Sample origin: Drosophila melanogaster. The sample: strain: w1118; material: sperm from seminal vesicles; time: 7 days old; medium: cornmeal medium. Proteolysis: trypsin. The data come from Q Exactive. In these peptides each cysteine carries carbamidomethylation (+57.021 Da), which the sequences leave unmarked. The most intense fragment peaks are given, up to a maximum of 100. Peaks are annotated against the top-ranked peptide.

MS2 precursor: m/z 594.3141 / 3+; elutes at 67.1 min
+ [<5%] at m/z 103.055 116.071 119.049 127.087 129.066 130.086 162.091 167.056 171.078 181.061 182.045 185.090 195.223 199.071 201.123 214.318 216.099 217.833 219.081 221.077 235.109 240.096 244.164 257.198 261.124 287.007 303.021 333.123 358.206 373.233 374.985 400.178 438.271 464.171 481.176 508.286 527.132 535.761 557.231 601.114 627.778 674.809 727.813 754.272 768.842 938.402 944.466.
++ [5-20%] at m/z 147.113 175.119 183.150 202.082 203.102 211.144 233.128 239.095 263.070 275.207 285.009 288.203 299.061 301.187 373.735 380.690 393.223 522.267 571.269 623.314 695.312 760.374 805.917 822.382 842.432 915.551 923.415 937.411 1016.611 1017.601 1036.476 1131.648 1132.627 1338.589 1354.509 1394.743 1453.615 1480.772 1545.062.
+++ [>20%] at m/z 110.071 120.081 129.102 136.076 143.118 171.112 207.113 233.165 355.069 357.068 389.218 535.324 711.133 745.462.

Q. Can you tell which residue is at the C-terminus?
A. K, lysine.

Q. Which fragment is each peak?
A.
| m/z | ion |
|---|---|
| 147.113 | y1 +K |
| 275.207 | y2 +K |
| 438.271 | y3 +Y |
| 535.324 | y4 +P |
| 745.462 | y6 +PL |
| 373.233 | y6²⁺ |
| 1016.611 | y9 +TGI |
| 1131.648 | y10 +D |
| 805.917 | y14²⁺ |
| 171.112 | b2 +VA |
| 1036.476 | b10 |
| 129.102 | y1-H2O |
| 130.086 | y1-NH3 |
| 257.198 | y2-H2O |
| 143.118 | a2 |
| 183.150 | int(IP-CO) |
| 202.082 | int(SN) |
| 211.144 | int(IP) |
| 219.081 | int(MS) |
| 233.128 | int(PY-CO) |
| 261.124 | int(PY) |
| 333.123 | int(MSN) |
| 389.218 | int(PYK) |
| 120.081 | imm. F |
| 136.076 | imm. Y |

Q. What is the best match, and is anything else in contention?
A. VAMSNFDTGIPLPYKK
Confidence in the match: confident

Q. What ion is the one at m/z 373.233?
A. The peak at m/z 373.233 comes from y6²⁺, that is, the last 6 residues (PLPYKK), charge 2+.

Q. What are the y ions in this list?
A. y1, y2, y3, y4, y6, y9, y10 and y14.

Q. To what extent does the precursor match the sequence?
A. The mass error is -1.4 ppm, as the calculated m/z is 594.3149.